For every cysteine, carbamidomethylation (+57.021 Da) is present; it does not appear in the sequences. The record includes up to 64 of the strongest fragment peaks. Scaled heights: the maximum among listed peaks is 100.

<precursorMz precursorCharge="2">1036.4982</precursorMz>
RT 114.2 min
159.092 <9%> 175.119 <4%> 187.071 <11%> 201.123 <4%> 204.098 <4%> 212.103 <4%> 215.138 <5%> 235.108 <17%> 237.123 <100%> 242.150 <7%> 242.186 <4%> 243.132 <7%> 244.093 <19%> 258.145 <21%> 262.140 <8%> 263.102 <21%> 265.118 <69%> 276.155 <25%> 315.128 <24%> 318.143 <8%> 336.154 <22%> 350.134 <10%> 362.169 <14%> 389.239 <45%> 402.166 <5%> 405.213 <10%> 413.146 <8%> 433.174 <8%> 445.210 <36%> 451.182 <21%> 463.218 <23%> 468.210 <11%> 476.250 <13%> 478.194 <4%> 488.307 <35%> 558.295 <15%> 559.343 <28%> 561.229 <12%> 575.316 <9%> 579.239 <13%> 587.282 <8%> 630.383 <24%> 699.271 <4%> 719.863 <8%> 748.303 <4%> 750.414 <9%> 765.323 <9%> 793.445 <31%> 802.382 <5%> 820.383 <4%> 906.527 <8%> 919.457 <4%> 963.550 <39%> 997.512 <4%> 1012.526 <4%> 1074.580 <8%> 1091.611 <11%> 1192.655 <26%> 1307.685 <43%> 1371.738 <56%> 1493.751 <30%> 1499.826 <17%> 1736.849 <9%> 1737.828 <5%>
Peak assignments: 159.092 is W immonium, 187.071 is internal-AD, 215.138 is internal-IE-28, 235.108 is internal-YA, 237.123 is a(2), 242.150 is internal-AAV, 243.132 is internal-IE, 244.093 is internal-DQ, 258.145 is y(2)-18, 265.118 is b(2), 276.155 is y(2), 315.128 is internal-ADQ, 318.143 is b(3)-18, 336.154 is b(3), 350.134 is internal-YAD, 389.239 is y(3), 405.213 is internal-GLYA, 433.174 is b(4)-18, 451.182 is b(4), 478.194 is internal-YADQ, 488.307 is y(4), 559.343 is y(5), 561.229 is b(5)-18, 579.239 is b(5), 630.383 is y(6), 765.323 is b(6), 793.445 is y(7), 906.527 is y(8), 963.550 is y(9), 1074.580 is y(10)-17, 1091.611 is y(10), 1192.655 is y(11), 1307.685 is y(12), 1493.751 is y(13), 1736.849 is y(15)
Potential peptides: {"TYADQWDTQGLYAAVIEK": "99%"}
Modified residues: none | Bonds covered: 15 of 17 | Protein's organism: Ruegeria pomeroyi | Neutral mass: 2070.982 Da | Order taken from the database: T1-Y2, E17-K18

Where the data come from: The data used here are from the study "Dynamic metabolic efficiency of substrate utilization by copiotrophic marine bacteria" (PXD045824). Organisms in this study: Alteromonas macleodii and Ruegeria pomeroyi DSS-3. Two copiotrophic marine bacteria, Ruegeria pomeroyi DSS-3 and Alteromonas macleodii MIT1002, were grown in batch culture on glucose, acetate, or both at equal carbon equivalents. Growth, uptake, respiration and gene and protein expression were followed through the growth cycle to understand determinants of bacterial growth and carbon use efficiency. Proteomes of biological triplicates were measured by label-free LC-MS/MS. The sample: strain: DSS-3; material: cells; medium: acetate. The digest was prepared with trypsin. These spectra were measured on Orbitrap Fusion.